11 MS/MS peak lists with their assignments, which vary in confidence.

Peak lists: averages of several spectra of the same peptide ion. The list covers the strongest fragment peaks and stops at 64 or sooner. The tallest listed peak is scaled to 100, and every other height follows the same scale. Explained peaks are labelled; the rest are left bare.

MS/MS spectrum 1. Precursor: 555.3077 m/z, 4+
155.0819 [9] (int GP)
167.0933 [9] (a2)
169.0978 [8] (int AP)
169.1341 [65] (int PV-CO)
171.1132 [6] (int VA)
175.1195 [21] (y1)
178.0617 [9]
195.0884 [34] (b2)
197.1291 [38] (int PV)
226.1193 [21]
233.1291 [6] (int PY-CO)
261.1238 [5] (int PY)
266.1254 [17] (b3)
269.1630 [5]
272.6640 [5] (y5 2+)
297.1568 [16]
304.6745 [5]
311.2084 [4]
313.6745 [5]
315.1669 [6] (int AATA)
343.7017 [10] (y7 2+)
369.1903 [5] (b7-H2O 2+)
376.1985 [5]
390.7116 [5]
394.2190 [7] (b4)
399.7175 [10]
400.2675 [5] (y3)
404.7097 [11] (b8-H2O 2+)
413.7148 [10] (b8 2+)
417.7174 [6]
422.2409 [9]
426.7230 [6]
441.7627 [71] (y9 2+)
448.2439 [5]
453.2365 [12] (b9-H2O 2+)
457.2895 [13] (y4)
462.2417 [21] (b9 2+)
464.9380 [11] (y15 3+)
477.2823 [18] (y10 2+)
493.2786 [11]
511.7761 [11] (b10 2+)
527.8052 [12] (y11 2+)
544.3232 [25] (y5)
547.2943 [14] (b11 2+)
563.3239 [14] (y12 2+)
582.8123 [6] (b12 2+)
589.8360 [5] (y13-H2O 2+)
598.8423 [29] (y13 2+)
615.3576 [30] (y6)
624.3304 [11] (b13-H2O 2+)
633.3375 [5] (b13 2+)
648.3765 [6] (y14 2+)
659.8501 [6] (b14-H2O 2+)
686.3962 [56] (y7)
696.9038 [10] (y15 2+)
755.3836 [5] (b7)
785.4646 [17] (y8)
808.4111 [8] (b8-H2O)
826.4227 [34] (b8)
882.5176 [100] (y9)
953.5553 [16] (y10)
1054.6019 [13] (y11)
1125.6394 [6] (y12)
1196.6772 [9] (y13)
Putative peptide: GHAKPYTAPVAATAPVAASGPKR
Match confidence: high, 99%
Next best: nothing close
Monoisotopic mass: 2217.2018 Da

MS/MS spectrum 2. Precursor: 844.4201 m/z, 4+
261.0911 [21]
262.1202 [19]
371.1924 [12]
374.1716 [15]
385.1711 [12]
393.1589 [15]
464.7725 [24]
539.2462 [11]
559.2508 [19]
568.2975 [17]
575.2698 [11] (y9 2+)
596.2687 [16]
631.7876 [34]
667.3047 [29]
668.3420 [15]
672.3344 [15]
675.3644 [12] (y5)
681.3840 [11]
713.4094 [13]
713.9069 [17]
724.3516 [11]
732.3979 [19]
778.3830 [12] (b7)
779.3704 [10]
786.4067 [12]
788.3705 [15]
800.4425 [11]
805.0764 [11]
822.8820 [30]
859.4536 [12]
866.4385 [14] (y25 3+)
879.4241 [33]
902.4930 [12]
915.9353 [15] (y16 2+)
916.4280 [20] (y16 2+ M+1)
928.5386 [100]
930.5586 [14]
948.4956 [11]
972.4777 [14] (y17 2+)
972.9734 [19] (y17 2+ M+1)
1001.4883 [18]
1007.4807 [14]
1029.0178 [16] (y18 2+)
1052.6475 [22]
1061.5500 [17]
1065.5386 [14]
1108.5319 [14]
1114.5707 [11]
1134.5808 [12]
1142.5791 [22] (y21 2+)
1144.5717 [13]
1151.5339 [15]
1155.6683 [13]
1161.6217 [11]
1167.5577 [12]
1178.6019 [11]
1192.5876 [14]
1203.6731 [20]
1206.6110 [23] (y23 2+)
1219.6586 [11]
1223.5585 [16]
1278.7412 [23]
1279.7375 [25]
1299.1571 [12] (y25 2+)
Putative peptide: FN(+0.98)MLASIGQGAGGLLLAGHTDTVPFDDGRWTR
Match confidence: fairly high, 90%
Next best: nothing close
Monoisotopic mass: 3373.6514 Da

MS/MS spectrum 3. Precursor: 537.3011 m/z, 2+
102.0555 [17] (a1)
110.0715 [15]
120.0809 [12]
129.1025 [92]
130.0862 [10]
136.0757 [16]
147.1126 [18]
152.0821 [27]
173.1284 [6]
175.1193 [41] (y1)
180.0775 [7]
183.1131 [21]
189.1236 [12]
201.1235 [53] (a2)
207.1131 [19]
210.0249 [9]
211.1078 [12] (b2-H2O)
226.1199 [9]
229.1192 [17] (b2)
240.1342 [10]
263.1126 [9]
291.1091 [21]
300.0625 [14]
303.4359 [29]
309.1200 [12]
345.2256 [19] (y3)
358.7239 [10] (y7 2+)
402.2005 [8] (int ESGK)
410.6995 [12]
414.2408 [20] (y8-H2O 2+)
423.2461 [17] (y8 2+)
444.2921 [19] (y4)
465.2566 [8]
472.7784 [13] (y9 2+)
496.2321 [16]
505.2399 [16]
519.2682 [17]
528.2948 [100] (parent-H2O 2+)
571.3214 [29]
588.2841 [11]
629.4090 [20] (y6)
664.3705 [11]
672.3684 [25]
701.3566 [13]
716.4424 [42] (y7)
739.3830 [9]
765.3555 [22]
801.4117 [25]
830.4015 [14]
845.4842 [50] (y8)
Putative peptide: EVESGKVAVR
Match confidence: high, 99%
Next best: nothing close
Monoisotopic mass: 1072.5877 Da

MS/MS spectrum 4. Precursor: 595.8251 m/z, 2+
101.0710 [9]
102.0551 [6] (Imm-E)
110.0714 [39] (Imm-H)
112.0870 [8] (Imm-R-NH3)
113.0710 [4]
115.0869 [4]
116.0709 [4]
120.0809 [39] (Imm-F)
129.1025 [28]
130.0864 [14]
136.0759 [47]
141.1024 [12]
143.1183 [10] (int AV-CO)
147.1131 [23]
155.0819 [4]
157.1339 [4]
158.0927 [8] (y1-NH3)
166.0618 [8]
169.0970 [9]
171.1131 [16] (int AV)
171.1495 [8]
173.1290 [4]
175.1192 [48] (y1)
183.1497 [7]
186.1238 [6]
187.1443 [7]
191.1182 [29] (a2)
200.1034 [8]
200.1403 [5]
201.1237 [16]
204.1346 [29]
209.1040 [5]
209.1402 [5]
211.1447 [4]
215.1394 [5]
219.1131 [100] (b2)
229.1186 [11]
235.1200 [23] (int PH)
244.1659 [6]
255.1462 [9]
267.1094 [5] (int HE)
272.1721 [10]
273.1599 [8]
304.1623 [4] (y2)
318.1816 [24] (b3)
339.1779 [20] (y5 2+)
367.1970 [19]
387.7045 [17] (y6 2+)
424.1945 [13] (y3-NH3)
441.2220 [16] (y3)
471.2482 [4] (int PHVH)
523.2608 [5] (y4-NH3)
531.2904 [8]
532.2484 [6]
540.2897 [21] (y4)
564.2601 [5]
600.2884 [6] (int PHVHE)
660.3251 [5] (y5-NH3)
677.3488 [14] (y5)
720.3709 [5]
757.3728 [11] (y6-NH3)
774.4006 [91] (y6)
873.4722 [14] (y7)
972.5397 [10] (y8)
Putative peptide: FAVVPHVHER
Match confidence: high, 99%
Next best: nothing close
Monoisotopic mass: 1189.6356 Da

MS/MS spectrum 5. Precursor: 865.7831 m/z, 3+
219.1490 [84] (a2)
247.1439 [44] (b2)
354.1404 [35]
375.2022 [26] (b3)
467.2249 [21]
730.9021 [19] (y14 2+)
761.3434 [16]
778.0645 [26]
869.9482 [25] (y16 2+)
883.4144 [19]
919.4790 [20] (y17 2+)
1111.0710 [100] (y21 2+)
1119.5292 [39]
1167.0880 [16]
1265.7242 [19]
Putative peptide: FVQPGTQVYDLGC(+57.02)SLGAATLSVRR
Match confidence: low, 60%
Next best: other [low, 40%]

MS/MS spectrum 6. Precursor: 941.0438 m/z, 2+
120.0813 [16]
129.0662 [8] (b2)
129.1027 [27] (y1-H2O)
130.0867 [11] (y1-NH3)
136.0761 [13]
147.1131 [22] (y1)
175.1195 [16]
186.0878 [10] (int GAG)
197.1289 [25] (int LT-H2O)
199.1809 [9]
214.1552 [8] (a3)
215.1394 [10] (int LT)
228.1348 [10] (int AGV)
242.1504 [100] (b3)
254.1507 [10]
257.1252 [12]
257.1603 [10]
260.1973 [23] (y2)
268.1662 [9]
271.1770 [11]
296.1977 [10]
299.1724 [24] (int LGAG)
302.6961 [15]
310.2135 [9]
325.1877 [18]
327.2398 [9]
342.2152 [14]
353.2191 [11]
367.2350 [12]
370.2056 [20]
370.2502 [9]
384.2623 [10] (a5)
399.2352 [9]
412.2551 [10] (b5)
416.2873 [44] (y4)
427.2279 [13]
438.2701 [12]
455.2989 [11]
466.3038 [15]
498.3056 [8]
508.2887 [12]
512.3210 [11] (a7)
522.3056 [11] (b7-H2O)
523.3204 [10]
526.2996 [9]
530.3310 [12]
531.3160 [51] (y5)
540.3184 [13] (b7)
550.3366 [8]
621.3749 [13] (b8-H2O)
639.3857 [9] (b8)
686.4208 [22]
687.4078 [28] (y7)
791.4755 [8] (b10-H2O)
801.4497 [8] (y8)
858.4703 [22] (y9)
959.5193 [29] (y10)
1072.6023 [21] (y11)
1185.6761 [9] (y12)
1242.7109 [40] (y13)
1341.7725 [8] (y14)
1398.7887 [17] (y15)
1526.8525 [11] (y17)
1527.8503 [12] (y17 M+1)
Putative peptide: GALLGAGVGLLTGNGVN(+0.98)GVLK
Match confidence: medium, 80%
Next best: GALLGAGVGLLTGN(+0.98)GVNGVLK [very low, 15%]

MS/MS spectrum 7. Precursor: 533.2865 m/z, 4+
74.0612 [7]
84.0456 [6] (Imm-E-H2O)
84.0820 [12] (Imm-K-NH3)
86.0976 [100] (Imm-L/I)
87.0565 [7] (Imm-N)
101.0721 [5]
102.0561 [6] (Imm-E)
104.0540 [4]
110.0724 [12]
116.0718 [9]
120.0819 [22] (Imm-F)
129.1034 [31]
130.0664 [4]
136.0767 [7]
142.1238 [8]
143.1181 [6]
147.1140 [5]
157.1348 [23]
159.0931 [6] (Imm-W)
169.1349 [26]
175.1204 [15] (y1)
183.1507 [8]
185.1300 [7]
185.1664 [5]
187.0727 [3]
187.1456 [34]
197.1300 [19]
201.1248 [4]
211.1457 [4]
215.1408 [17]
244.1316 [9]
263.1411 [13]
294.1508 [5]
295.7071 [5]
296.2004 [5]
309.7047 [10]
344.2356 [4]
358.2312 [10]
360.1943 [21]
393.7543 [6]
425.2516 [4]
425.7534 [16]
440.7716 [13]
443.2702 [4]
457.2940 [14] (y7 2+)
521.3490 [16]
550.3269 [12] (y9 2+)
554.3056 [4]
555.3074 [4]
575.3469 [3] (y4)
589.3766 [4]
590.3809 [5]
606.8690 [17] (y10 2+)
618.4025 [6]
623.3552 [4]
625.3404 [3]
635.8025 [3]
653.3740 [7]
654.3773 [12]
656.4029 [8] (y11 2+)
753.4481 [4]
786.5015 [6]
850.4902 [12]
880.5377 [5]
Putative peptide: FGEWNNAVIGEPLKPFRR
Match confidence: fairly high, 90%
Next best: nothing close
Monoisotopic mass: 2129.1170 Da

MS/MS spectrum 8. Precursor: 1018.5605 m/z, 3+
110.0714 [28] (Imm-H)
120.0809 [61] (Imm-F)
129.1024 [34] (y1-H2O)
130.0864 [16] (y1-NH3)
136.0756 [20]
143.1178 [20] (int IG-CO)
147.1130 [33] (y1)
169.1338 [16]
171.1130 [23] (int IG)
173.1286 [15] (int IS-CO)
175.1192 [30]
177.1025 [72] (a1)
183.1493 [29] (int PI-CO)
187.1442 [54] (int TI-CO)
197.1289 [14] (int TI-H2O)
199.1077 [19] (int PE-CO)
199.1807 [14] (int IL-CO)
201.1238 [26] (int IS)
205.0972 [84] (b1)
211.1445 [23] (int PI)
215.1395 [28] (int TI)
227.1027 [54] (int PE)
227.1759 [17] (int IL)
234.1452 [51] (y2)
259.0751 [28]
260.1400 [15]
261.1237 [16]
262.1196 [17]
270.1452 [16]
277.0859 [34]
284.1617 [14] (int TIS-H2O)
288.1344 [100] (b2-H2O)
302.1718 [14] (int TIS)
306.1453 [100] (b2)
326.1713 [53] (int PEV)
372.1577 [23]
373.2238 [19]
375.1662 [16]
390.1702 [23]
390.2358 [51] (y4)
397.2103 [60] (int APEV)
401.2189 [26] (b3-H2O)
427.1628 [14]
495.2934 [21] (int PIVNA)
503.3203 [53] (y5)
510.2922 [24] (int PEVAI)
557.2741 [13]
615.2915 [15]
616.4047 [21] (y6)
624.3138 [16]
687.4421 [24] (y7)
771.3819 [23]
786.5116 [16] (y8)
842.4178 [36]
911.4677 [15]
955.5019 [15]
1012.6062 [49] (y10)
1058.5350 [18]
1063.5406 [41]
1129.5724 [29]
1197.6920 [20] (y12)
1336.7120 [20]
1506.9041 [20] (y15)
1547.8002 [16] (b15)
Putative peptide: (+57.02)-FTISSIGGLGTTHFAPIVNAPEVAILGVSK
Match confidence: fairly high, 90%
Next best: nothing close
Monoisotopic mass: 3052.6597 Da

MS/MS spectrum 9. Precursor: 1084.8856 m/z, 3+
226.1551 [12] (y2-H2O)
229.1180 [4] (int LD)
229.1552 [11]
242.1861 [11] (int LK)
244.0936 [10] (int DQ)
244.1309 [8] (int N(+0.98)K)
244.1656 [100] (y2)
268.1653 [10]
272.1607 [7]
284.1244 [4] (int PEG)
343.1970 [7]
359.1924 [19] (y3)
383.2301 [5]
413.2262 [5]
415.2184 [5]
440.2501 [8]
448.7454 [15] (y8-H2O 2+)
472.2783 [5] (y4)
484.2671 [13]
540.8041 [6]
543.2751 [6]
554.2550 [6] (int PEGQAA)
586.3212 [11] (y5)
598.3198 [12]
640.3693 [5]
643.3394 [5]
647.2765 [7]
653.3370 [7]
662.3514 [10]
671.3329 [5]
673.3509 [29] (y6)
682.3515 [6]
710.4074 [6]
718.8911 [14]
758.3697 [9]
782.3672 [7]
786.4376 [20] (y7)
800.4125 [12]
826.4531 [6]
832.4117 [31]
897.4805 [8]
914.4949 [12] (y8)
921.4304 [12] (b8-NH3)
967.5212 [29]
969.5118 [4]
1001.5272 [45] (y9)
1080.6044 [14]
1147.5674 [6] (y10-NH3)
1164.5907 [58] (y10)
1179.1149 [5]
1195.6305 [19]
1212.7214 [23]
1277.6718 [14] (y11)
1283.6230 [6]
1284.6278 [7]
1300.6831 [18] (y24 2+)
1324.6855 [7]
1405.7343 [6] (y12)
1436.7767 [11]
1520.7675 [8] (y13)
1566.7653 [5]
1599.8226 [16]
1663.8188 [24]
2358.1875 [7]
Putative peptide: FN(+0.98)FN(+0.98)KATLKPEGQAALDQLYSQLSNLDPK
Match confidence: fairly high, 90%
Next best: nothing close
Monoisotopic mass: 3251.6350 Da

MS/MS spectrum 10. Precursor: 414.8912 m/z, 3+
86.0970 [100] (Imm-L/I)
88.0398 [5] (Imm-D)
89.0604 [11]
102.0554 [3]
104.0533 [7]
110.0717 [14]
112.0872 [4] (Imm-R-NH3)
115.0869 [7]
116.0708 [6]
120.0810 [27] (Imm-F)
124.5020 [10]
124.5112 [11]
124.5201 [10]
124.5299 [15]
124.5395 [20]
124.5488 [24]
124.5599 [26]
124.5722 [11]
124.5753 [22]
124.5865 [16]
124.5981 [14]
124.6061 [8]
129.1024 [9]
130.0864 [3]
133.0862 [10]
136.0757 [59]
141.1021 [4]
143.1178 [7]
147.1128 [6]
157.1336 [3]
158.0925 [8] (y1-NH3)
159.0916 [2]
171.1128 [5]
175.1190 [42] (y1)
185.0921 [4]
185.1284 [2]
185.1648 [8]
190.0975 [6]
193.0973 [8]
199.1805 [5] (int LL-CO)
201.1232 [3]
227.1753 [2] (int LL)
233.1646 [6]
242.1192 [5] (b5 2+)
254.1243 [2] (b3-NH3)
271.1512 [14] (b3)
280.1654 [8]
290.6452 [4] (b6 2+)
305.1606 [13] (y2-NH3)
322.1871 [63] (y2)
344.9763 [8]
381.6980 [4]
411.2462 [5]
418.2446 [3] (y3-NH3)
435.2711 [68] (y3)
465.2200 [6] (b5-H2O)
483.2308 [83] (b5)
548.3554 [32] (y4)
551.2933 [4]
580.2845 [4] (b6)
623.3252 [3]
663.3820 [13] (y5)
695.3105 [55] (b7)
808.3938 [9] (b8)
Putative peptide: GGRPDPDLLFR
Match confidence: high, 99%
Next best: nothing close
Monoisotopic mass: 1241.6517 Da

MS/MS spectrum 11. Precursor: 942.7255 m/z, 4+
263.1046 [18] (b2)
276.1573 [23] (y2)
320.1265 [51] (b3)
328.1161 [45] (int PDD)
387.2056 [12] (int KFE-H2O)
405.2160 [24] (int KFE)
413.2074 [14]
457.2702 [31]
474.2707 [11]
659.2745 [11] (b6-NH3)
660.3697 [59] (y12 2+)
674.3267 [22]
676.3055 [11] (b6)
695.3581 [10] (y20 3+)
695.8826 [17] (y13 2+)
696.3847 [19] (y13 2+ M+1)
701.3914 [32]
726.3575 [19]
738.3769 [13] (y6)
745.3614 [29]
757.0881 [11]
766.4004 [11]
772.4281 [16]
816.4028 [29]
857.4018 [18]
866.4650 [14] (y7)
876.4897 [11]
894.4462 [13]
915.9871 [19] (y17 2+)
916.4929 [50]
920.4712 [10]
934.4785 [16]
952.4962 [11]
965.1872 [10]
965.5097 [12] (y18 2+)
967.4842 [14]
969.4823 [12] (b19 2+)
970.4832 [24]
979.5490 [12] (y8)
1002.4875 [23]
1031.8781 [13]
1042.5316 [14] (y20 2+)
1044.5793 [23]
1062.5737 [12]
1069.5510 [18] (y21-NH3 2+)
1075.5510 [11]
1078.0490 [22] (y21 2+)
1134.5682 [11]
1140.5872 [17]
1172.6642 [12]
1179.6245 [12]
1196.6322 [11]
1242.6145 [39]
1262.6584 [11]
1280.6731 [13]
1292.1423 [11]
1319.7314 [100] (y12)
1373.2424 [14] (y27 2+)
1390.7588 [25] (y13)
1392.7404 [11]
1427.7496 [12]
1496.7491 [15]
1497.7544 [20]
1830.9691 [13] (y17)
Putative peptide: FDGLNEAEFPGTVHVAGPVPDDIAPGSVLKFESVKE
Match confidence: fairly high, 90%
Next best: nothing close
Monoisotopic mass: 3766.8730 Da

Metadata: Sample species: Escherichia coli. The technique used to fragment the peptides was HCD.